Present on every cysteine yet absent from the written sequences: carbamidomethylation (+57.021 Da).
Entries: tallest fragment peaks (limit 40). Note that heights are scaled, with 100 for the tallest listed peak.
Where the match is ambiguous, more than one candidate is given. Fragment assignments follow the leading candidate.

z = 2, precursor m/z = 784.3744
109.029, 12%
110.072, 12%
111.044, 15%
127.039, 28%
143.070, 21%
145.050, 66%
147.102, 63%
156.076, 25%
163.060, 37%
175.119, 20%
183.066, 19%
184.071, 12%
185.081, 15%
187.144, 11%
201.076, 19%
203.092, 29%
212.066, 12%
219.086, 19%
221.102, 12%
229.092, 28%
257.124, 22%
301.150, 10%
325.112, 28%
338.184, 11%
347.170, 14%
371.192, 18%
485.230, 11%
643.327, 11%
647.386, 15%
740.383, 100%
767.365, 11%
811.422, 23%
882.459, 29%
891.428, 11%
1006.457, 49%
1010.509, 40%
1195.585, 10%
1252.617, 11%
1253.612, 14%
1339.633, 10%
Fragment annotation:
175.12	y1 +R
338.18	y2 +Y
643.33	y5 +PAH
740.38	y6 +P
811.42	y7 +A
882.46	y8 +A
1010.51	y10 +GA
1195.59	y13 +GGA
1252.62	y14 +G
1339.63	y15 +S
229.09	b2 +NN
212.07	b2-17
257.12	internal-GAGA
110.07	imm(H)
1253.61	y14+i
Hits:
  NNSGGGAGAAAPPAHYR | confident
Chemical formula: C65H98N24O22
Source protein: Uncharacterized protein (CHLRE_01g009850v5, A0A2K3E5B7)
Taxon: Chlamydomonas reinhardtii
Precursor neutral mass: 1566.734 Da
Order taken from the database: G5-A7, G8-A9, P13-H15

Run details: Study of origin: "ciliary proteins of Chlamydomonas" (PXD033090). Sample source (organism): Chlamydomonas reinhardtii. Conditions of this sample: strain: 21gr (CC-1690, mt+); genotype: wild type; material: cilia. The digesting enzyme was trypsin. Instrument = Q Exactive HF; fragmentation = HCD.